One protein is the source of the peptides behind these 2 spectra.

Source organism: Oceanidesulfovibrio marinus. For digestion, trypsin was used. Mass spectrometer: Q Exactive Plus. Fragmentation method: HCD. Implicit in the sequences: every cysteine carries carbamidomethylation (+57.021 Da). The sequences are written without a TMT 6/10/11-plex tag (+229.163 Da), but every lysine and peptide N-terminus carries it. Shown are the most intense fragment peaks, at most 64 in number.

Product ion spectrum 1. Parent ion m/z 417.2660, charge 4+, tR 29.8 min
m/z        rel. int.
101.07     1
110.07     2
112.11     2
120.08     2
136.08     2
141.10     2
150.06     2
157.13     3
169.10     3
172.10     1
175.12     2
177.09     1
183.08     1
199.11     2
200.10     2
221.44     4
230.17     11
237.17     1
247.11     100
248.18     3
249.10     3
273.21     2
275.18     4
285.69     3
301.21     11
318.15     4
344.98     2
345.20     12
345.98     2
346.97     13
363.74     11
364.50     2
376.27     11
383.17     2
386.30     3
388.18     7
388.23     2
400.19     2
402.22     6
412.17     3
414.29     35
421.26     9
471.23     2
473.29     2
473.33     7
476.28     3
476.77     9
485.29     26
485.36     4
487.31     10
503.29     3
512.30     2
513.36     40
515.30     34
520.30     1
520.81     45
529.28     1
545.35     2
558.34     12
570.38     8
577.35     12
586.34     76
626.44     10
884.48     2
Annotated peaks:
| m/z | ion |
|---|---|
| 376.27 | y1 |
| 473.33 | y2 |
| 237.17 | y2^2+ |
| 570.38 | y3 |
| 285.69 | y3^2+ |
| 363.74 | y4^2+ |
| 421.26 | y5^2+ |
| 485.29 | y6^2+ |
| 520.81 | y7^2+ |
| 577.35 | y8^2+ |
| 301.21 | b1 |
| 414.29 | b2 |
| 513.36 | b3 |
| 626.44 | b4 |
| 476.28 | y6-H2O^2+ |
| 476.77 | y6-NH3^2+ |
| 512.30 | y7-NH3^2+ |
| 273.21 | a1 |
| 386.30 | a2 |
| 485.36 | a3 |
| 200.10 | internal-AQ |
| 400.19 | internal-QDR |
| 471.23 | internal-AQDR |
| 101.07 | imm(Q) |
| 230.17 | tag ion |
Call: ALVLAQDRPPK
Confidence: 99%

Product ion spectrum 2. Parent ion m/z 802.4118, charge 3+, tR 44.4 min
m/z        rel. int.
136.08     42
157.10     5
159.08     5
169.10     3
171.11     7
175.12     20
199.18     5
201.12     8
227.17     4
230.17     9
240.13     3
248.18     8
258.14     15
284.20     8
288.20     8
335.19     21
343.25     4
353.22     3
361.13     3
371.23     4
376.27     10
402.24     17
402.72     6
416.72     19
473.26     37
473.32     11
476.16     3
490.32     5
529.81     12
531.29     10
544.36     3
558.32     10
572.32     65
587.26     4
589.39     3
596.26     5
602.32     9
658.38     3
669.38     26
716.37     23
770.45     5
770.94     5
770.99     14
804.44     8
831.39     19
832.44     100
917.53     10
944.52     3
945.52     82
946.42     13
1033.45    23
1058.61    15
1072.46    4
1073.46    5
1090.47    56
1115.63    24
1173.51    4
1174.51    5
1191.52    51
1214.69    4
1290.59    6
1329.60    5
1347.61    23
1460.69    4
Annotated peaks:
| m/z | ion |
|---|---|
| 175.12 | y1 |
| 288.20 | y2 |
| 402.24 | y3 |
| 531.29 | y4 |
| 602.32 | y5 |
| 716.37 | y6 |
| 831.39 | y7 |
| 946.42 | y8 |
| 1033.45 | y9 |
| 1090.47 | y10 |
| 1191.52 | y11 |
| 596.26 | y11^2+ |
| 1290.59 | y12 |
| 1347.61 | y13 |
| 1460.69 | y14 |
| 343.25 | b1 |
| 572.32 | b4 |
| 669.38 | b5 |
| 832.44 | b6 |
| 945.52 | b7 |
| 1058.61 | b8 |
| 1115.63 | b9 |
| 1214.69 | b10 |
| 1072.46 | y10-H2O |
| 1073.46 | y10-NH3 |
| 1173.51 | y11-H2O |
| 587.26 | y11-H2O^2+ |
| 1329.60 | y13-H2O |
| 804.44 | a6 |
| 917.53 | a7 |
| 157.10 | internal-GV |
| 159.08 | internal-TG |
| 171.11 | internal-IG |
| 199.18 | internal-LI-CO |
| 201.12 | internal-VT |
| 227.17 | internal-LI |
| 240.13 | internal-GVT-H2O |
| 258.14 | internal-GVT |
| 284.20 | internal-LIG |
| 361.13 | internal-TGSD |
| 371.23 | internal-IGVT |
| 136.08 | imm(Y) |
| 230.17 | tag ion |
| 1174.51 | y11-H2O isotope |
Call: LGGDPYLIGVTGSDDNAENLR
Confidence: 99%

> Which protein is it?
D-glycero-beta-D-manno-heptose-7-phosphate kinase (rfaE1, A0ABX6NK64).

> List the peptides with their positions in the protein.
LGGDPYLIGVTGSDDNAENLR (73-93), ALVLAQDRPPK (179-189).

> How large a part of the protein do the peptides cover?
They cover 9% of the protein, 32 of its 350 residues.